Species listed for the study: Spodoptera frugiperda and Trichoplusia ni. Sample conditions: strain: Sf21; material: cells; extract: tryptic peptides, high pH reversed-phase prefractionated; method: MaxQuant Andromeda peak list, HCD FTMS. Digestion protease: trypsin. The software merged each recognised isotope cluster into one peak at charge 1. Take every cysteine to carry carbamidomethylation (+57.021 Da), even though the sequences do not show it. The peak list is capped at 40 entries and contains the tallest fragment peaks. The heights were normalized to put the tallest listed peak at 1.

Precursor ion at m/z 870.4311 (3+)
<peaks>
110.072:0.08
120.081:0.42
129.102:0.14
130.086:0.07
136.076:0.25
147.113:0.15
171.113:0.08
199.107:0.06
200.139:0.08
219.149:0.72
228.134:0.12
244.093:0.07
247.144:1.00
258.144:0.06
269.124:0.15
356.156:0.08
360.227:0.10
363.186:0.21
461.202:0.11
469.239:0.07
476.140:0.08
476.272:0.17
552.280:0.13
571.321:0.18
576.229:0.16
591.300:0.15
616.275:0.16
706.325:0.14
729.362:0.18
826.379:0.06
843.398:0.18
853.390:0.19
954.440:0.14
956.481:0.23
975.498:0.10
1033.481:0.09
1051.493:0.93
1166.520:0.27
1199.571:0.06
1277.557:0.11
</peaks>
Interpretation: VFLPGNSLM[Oxidation]INLQDPTFDDLSEK
P(correct): 99%
PTMs: oxidation on M9; Calculated mass: 2608.2731 Da; Precursor error: -0.6 ppm; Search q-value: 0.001; Measured neutral mass: 2608.271 Da
Peaks accounted for: y1 = 147.113, y3 = 363.186, y4 = 476.272, y5 = 591.300, y6 = 706.325, y7 = 853.390, y8 = 954.440, y9 = 1051.493, y10 = 1166.520, b2 = 247.144, b3 = 360.227, b9 = 975.498, y1-18 = 129.102, y1-17 = 130.086, y2-18 = 258.144, y9-18 = 1033.481, y11-17 = 1277.557, a2 = 219.149, internal-PT-28 = 171.113, internal-PT = 199.107, internal-IN-28 = 200.139, internal-IN = 228.134, internal-QD = 244.093, internal-PGN = 269.124, internal-PGNS = 356.156, internal-DPTF = 461.202, internal-PGNSL = 469.239, internal-PTFDD = 576.229, internal-PGNSLM[Oxidation] = 616.275, Imm-F = 120.081